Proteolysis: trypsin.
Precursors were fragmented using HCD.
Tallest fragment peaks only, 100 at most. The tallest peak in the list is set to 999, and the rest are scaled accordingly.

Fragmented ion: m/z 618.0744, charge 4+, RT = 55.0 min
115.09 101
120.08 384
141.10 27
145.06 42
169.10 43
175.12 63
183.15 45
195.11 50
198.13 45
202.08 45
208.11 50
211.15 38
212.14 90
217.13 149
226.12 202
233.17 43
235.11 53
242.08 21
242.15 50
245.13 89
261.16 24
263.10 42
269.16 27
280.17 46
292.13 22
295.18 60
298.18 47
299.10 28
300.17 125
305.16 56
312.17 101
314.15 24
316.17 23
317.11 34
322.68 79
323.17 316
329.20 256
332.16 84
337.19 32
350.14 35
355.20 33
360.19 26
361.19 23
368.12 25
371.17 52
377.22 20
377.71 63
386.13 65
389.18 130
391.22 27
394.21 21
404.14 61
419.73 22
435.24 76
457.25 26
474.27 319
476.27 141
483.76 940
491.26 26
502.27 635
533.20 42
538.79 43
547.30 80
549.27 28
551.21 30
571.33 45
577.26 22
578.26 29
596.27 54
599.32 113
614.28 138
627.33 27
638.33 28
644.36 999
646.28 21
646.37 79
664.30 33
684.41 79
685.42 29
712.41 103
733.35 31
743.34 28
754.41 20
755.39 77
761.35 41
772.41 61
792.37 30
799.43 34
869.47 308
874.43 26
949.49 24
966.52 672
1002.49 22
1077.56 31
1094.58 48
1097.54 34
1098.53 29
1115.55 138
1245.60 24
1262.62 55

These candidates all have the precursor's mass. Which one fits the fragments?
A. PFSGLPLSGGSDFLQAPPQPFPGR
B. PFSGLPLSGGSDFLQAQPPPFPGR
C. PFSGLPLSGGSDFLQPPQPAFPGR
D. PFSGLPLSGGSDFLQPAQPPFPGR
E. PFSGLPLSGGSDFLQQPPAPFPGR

Choose C, PFSGLPLSGGSDFLQPPQPAFPGR. Ion matches (b and y): 15 for A, 15 for B, 21 for C, 17 for D and 18 for E.

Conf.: 0.99
Ions assigned: 644.36 y6+ | 483.76 y9++ | 966.52 y9+ | 502.27 b5+ | 120.08 F immonium | 474.27 a5+ | 323.17 int(QPP) | 869.47 y8+ | 329.20 y3+ | 226.12 int(QP) | 217.13 a2+ | 476.27 y4+ | 1115.55 b12+ | 389.18 b4+ | 599.32 b6+ | 712.41 b7+ | 312.17 y3-NH3+ | 245.13 b2+ | 332.16 b3+ | 547.30 y5+ | 322.68 y6++ | 684.41 a7+ | 755.39 y7-NH3+ | 435.24 y8++ | 175.12 y1+ | 772.41 y7+ | 1262.62 b13+ | 235.11 int(FS) | 371.17 b4-H2O+ | 195.11 int(PP) | 242.15 int(LQ) | 1094.58 y10+ | 298.18 int(PLS) | 280.17 int(PLS-H2O) | 202.08 int(SGG) | 198.13 int(QP-CO) | 571.33 a6+ | 183.15 int(LP-CO) | 169.10 int(PA) | 233.17 int(FL-CO) | 145.06 int(SG) | 263.10 int(DF) | 211.15 int(LP) | 350.14 int(SDF) | 799.43 b8+ | 317.11 int(GGSD) | 1097.54 b12-H2O+ | 355.20 int(SGLP) | 1077.56 y10-NH3+ | 638.33 int(PPQPAF) | 627.33 y6-NH3+ | 141.10 int(PA-CO) | 491.26 int(PPQPA) | 261.16 int(FL) | 314.15 b3-H2O+ | 949.49 y9-NH3+ | 316.17 int(PAF) | 361.19 a4+ | 292.13 int(FSG) | 394.21 int(PQPA)